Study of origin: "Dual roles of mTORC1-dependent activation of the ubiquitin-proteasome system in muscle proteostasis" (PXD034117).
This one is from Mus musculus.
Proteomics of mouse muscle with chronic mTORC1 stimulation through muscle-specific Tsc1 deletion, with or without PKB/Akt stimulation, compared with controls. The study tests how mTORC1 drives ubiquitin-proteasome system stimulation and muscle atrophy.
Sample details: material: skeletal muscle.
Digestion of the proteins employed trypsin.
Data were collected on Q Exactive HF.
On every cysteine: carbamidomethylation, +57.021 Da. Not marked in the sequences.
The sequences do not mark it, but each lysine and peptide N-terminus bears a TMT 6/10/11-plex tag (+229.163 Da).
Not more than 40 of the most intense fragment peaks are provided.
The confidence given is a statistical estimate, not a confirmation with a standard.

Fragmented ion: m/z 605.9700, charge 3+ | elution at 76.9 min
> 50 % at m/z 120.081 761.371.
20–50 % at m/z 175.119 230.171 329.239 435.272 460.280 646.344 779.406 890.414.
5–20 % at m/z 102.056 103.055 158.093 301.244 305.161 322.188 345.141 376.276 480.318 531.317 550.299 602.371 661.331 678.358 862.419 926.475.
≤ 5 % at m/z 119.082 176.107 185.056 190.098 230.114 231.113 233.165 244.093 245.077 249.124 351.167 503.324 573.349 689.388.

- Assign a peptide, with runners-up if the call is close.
  VMADDEFTQDLFR
Estimated confidence: confident

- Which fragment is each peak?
  102.056 (imm. E), 120.081 (imm. F), 158.093 (y1-NH3), 175.119 (y1), 230.114 (internal-TQ), 230.171 (whole tag), 231.113 (internal-FT-H2O), 244.093 (internal-QD), 245.077 (internal-DE), 249.124 (internal-FT), 301.244 (a1), 305.161 (y2-NH3), 322.188 (y2), 329.239 (b1), 345.141 (internal-TQD), 435.272 (y3), 460.280 (b2), 503.324 (a3), 531.317 (b3), 550.299 (y4), 646.344 (b4), 661.331 (y5-NH3), 678.358 (y5), 761.371 (b5), 779.406 (y6), 862.419 (a6), 890.414 (b6), 926.475 (y7)

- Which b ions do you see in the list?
  b1, b2, b3, b4, b5 and b6.